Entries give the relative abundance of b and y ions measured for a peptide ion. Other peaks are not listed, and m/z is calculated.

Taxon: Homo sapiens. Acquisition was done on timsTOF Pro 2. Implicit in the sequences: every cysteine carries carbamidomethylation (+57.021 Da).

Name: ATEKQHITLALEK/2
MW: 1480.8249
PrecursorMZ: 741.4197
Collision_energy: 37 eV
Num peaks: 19
276.155 677 y2
389.239 104 y3
430.230 260 b4
460.277 718 y4
558.288 385 b5
573.361 385 y5
674.408 135 y6
695.347 239 b6
787.492 135 y7
808.431 104 b7
909.479 104 b8
924.551 999 y8
1022.563 437 b9
1052.610 427 y9
1093.600 104 b10
1180.705 104 y10
1206.684 104 b11
1309.747 125 y11
1335.727 125 b12

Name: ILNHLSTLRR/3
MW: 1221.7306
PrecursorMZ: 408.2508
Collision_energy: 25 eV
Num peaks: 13
227.175 513 b2
373.238 825 y6++
441.767 773 y7++
444.304 643 y3
446.766 469 b8++
478.277 452 b4
498.789 999 y8++
524.817 539 b9++
545.352 434 y4
555.331 634 y9++
591.361 87 b5
632.384 382 y5
745.468 304 y6

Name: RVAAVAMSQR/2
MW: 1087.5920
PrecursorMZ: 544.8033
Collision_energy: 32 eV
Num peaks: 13
303.178 281 y2
390.210 591 y3
398.251 141 b4
497.319 999 b5
568.357 366 b6
592.287 689 y5
691.356 577 y6
699.397 591 b7
762.393 844 y7
786.429 633 b8
833.430 549 y8
914.488 380 b9
932.498 605 y9

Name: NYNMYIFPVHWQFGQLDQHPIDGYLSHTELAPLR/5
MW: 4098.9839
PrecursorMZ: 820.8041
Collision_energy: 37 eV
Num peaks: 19
288.203 823 y2
385.256 787 y3
392.156 999 b3
456.293 317 y4
468.767 646 y8++
512.283 458 y9++
523.197 576 b4
568.825 846 y10++
569.377 294 y5
650.356 353 y11++
698.420 681 y6
799.344 129 b6
799.467 118 y7
841.449 435 y15++
936.526 129 y8
1180.603 118 y21++
1254.138 282 y22++
1356.727 517 y12
1681.891 259 y15

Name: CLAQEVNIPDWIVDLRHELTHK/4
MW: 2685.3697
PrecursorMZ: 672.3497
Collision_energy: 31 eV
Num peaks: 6
602.260 999 b5
701.329 533 b6
773.928 244 y12++
815.372 843 b7
879.968 932 y14++
1247.686 222 y10